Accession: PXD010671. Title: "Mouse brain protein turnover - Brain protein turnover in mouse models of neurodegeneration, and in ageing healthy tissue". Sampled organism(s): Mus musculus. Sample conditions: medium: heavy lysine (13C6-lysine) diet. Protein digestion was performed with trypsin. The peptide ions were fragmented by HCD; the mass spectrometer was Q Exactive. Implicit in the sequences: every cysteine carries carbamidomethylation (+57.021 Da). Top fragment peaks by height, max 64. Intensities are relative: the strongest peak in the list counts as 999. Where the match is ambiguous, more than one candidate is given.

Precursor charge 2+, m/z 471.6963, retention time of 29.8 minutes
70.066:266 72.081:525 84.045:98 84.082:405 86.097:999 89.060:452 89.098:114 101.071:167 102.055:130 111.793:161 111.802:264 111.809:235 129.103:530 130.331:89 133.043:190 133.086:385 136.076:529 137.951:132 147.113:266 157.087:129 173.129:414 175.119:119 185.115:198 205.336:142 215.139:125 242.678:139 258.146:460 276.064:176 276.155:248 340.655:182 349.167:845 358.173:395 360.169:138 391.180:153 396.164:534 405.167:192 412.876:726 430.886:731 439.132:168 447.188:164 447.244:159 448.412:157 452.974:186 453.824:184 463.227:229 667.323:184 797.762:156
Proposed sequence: CDYLDEK
Reliability: 0.95
Modifications: only the fixed ones
Formula: C39H59N9O16S
Monoisotopic mass: 941.3800 Da
Explained intensity: 33%
From protein: Adenylate cyclase type 3 (Adcy3, Q8VHH7)
Organism: Mus musculus
Residues whose order the peaks leave open: C1-D2
Assigned peaks: 147.11 = y1 +K, 276.16 = y2 +E, 391.18 = y3 +D, 667.32 = y5 +YL, 276.06 = b2 +CD, 439.13 = b3 +Y, 129.10 = y1-H2O, 258.15 = y2-H2O, 133.04 = a1, 84.05 = E-H2O immonium, 84.08 = K-NH3 immonium, 86.10 = L/I immonium, 102.06 = E immonium, 136.08 = Y immonium